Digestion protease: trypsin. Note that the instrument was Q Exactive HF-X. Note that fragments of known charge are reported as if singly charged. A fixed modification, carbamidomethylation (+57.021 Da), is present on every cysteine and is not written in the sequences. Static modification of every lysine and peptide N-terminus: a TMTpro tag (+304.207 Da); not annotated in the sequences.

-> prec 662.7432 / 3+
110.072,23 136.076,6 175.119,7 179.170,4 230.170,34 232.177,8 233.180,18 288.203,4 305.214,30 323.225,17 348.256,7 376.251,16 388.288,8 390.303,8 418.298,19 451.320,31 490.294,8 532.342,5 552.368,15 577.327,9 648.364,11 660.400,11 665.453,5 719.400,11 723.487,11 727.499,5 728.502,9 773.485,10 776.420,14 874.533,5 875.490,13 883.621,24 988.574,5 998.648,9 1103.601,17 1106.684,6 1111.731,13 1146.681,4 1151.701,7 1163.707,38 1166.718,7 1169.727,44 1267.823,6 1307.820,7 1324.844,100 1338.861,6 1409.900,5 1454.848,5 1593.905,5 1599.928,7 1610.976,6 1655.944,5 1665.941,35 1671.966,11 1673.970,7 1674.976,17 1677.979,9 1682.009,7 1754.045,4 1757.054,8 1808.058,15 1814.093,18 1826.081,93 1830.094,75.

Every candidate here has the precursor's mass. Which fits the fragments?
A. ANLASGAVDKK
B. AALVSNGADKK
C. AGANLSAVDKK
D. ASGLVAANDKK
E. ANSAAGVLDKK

E - ANSAAGVLDKK. Matched b and y ions per candidate: 8 for A, 7 for B, 7 for C, 8 for D and 17 for E.

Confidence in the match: 99%
Identified fragments:
ion	m/z
y1	451.320
y2	883.621
y3	998.648
y4	1111.731
y6	1267.823
y7	1338.861
y8	1409.900
y10	1610.976
b1	376.251
b2	490.294
b3	577.327
b4	648.364
b5	719.400
b6	776.420
b7	875.490
b8	988.574
b9	1103.601
a1	348.256
tag ion	305.214